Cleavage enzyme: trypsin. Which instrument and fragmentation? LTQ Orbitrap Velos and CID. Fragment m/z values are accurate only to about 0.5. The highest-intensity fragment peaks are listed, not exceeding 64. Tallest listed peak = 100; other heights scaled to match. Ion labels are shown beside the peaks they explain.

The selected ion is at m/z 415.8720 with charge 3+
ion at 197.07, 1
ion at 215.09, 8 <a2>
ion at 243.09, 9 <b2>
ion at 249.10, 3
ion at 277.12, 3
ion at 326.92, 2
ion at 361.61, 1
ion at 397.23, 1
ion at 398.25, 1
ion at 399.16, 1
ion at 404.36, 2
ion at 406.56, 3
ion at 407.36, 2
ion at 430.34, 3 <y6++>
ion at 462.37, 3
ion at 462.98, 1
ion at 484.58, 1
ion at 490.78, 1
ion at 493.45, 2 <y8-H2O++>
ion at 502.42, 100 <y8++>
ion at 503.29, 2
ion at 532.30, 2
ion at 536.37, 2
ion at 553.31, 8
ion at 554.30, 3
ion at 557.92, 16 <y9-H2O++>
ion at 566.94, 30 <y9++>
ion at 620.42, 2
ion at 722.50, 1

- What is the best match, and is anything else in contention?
  #1 LEGSHWDFVR - 99%